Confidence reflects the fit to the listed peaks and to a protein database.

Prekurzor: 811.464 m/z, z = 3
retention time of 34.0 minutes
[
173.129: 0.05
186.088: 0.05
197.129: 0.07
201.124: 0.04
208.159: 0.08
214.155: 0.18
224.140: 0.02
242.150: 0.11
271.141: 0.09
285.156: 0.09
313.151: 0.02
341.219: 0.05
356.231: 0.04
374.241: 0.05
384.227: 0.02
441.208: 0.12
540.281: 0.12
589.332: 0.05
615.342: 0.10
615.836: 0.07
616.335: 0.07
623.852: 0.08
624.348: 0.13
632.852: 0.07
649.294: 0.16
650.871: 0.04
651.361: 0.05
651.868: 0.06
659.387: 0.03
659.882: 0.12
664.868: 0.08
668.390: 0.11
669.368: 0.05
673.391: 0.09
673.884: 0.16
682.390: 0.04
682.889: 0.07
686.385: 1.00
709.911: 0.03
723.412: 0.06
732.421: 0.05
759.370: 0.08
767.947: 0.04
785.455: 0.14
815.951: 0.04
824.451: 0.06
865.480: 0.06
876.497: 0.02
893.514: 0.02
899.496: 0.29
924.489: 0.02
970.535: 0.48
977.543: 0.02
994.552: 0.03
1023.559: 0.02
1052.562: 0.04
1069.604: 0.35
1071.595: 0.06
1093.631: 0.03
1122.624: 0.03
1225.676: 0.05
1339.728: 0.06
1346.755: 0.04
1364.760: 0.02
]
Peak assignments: y3+ at 374.241; y5+ at 589.332; y6+ at 686.385; y7+ at 785.455; y8+ at 899.496; y9+ at 970.535; y10+ at 1069.604; y12+ at 1225.676; y13+ at 1339.728; b2+ at 242.150; b3+ at 341.219; b8+ at 893.514; b9+ at 994.552; b10+ at 1093.631; b12++ at 632.852; b13++ at 682.390; b16++ at 824.451; y3-H2O+ at 356.231; y6-NH3+ at 669.368; y7-H2O++ at 384.227; y10-NH3+ at 1052.562; b2-H2O+ at 224.140; b8-NH3+ at 876.497; b9-NH3+ at 977.543; b12-H2O++ at 623.852; b12-NH3++ at 624.348; b13-NH3+ at 1346.755; b13-H2O++ at 673.391; b13-NH3++ at 673.884; b14-NH3++ at 723.412; b16-NH3++ at 815.951; b17-NH3++ at 865.480; a2+ at 214.155; internal-SI-CO at 173.129; internal-AN at 186.088; internal-VP at 197.129; internal-SI at 201.124; internal-VNG at 271.141; internal-VAN at 285.156; internal-PSQ at 313.151; internal-PSQQ at 441.208; internal-PSQQV at 540.281; b13++ isotope at 682.889
Sequence: QLVSHKSITVNGVVANVPSQQVK, 99%
Molecular formula: C106H182N32O33
Calculated monoisotopic mass: 2431.3547 Da
Bonds covered: 14 of 22
Neutral mass: 2431.370 Da

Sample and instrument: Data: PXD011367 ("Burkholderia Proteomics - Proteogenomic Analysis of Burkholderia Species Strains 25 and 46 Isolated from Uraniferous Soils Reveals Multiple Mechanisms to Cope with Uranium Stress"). Source species: Burkholderia sp. H5.7(2011). Conditions of this sample: strain: SRS-46; genome: SAMN08567954; material: cells; treatment: untreated (no uranium); dose: 0 µM uranium; time: 1 day; medium: 4 M medium with 0.04% yeast extract. Protease: trypsin. Spectra from Q Exactive.